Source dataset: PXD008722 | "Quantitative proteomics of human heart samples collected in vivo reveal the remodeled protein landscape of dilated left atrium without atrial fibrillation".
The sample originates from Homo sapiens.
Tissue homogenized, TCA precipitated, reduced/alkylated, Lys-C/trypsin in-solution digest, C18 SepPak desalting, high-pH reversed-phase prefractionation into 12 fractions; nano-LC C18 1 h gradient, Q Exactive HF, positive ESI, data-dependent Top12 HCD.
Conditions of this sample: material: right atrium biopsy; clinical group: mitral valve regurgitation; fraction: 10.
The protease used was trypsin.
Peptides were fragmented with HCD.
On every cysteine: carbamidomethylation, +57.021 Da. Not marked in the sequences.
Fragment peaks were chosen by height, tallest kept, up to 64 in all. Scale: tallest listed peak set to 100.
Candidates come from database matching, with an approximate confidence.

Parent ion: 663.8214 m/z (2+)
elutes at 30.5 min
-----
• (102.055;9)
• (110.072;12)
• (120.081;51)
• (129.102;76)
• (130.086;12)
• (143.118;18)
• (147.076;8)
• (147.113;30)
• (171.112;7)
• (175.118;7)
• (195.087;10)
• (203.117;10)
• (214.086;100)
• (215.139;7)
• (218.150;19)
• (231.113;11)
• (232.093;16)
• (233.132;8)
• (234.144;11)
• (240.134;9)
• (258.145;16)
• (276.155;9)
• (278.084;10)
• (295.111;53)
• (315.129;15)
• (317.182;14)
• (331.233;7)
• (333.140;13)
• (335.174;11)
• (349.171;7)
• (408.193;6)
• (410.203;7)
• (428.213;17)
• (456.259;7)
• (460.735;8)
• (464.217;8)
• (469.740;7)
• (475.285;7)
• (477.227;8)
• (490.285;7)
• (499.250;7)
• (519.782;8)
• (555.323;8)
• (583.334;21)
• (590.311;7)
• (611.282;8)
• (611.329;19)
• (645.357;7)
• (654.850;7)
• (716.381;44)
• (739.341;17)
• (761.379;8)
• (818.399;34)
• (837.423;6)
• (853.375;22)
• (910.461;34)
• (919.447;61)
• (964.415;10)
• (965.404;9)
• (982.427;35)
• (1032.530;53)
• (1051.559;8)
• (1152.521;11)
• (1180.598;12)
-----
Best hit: FM(ox)ITGGNLQDSK
Est. probability: 99%
Chemical formula: C56H91N15O20S | Theoretical neutral mass: 1325.6286 Da | Mass error: -0.2 ppm | Backbone bonds with an ion: 9 of 11 | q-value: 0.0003 | Protein: Deoxyribonuclease TATDN1 (TATDN1, Q6P1N9) | Position in protein: 47-58 | Species: Homo sapiens | Measured neutral mass: 1325.628 Da | Order taken from the database: F1-M2, G6-N7
Interpreted peaks:
y1-H2O 129.102
y9 919.447
y10 1032.530
b2 295.111
F immonium 120.081
y8 818.399
y1 147.113
y1-NH3 130.086
b2-CH4SO 231.113
y2 234.144
y7 761.379
y4 477.227
y3 349.171
y5 590.311
b3 408.193